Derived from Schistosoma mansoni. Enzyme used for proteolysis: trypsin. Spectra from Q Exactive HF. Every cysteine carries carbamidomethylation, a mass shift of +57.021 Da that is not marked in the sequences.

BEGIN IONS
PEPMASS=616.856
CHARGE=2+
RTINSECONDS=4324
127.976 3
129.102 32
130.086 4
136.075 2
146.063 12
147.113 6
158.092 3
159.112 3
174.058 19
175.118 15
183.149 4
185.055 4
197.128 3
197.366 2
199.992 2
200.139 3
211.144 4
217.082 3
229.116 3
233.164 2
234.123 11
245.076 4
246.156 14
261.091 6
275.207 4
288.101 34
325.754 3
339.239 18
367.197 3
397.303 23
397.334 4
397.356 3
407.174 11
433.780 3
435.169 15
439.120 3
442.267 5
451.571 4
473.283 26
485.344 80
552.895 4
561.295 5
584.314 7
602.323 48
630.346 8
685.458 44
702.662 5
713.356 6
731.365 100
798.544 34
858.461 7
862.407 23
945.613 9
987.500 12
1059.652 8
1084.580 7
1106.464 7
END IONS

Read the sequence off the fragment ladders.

The 2+ precursor ion, m/z 616.856, has neutral mass 1231.697 Da.

y series, read from the C-terminus, starting from water plus a proton (19.018):
y1 147.113: +128.095 = K
y2 275.207: +128.094 = K
y4 485.344: +210.137 = possibly L/I + P
y6 685.458: +200.114 = possibly L/I + S, or T + V
y7 798.544: +113.086 = L/I
y8 945.613: +147.069 = F
y9 1059.652: +114.039 = N
Remaining mass between the last y ion and MH+: 173.05 = M with the terminal +42.01

The b-ion series, read from the N-terminus, with a start of 1.007 (one proton):
b1 174.058: +173.051 = M with the terminal +42.01
b2 288.101: +114.043 = N
b3 435.169: +147.068 = F

Partial sequence: [+42.0106]-MNFL[200.114][210.137]KK. L is written for L/I.

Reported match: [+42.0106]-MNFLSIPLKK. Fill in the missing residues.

Gap 200.114 -> SI (200.116)
Gap 210.137 -> PL (210.137)
Total: 1231.700 Da calculated, 1231.697 Da from the precursor.

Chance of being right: 0.99
Peak labels:
129.102 y1-18
130.086 y1-17
146.063 a1
147.113 y1
174.058 b1
275.207 y2
288.101 b2
339.239 int(PLK)
407.174 a3
435.169 b3
485.344 y4
685.458 y6
798.544 y7
945.613 y8
1059.652 y9
Likely also present: AKLESTLDEMEENLAR, 3+, precursor 616.97. Ions: y1 175.118, b2 200.139, y2 246.156, b4 442.267, y4 473.283, y5 602.323, b6 630.346, y6 731.365, y7 862.407, b9 987.500